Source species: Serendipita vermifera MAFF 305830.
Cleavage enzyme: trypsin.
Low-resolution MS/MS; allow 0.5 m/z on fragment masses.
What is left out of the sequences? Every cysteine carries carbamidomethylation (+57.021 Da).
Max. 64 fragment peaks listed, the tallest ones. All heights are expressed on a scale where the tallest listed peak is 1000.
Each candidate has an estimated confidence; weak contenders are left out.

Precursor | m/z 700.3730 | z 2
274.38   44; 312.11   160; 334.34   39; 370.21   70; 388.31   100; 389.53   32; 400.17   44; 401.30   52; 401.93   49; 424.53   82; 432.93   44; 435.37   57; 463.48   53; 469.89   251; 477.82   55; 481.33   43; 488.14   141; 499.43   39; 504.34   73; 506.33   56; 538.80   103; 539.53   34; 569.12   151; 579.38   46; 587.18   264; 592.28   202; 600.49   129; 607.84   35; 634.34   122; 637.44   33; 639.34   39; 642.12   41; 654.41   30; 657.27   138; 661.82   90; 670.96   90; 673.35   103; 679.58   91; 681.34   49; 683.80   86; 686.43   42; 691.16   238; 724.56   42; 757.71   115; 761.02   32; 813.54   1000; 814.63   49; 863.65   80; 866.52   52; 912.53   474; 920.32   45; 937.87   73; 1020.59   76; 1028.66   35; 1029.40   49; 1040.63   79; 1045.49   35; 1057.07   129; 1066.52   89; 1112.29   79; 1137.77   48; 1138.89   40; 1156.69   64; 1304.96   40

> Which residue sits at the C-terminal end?
Residue: arginine (R).

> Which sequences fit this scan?
ADSDVVPVIDTLR, probability 98%

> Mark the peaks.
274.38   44 unassigned; 312.11   160 unassigned; 334.34   39 unassigned; 370.21   70 unassigned; 388.31   100 unassigned; 389.53   32 unassigned; 400.17   44 unassigned; 401.30   52 unassigned; 401.93   49 unassigned; 424.53   82 unassigned; 432.93   44 unassigned; 435.37   57 unassigned; 463.48   53 unassigned; 469.89   251 unassigned; 477.82   55 unassigned; 481.33   43 unassigned; 488.14   141 b5; 499.43   39 unassigned; 504.34   73 y4; 506.33   56 unassigned; 538.80   103 unassigned; 539.53   34 unassigned; 569.12   151 b6-H2O; 579.38   46 unassigned; 587.18   264 b6; 592.28   202 unassigned; 600.49   129 unassigned; 607.84   35 unassigned; 634.34   122 unassigned; 637.44   33 unassigned; 639.34   39 unassigned; 642.12   41 unassigned; 654.41   30 unassigned; 657.27   138 unassigned; 661.82   90 unassigned; 670.96   90 unassigned; 673.35   103 unassigned; 679.58   91 unassigned; 681.34   49 unassigned; 683.80   86 unassigned; 686.43   42 unassigned; 691.16   238 parent-H2O^2+; 724.56   42 unassigned; 757.71   115 unassigned; 761.02   32 unassigned; 813.54   1000 y7; 814.63   49 y7 iso1; 863.65   80 unassigned; 866.52   52 unassigned; 912.53   474 y8; 920.32   45 unassigned; 937.87   73 unassigned; 1020.59   76 unassigned; 1028.66   35 unassigned; 1029.40   49 unassigned; 1040.63   79 unassigned; 1045.49   35 unassigned; 1057.07   129 unassigned; 1066.52   89 unassigned; 1112.29   79 unassigned; 1137.77   48 unassigned; 1138.89   40 unassigned; 1156.69   64 unassigned; 1304.96   40 unassigned

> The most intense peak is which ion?
The identity of the m/z 813.54 peak is y7: the last 7 residues (PVIDTLR), charge 1+.

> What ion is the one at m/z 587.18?
The peak at m/z 587.18 is the ion b6, which here means the first 6 residues (ADSDVV), charge 1+.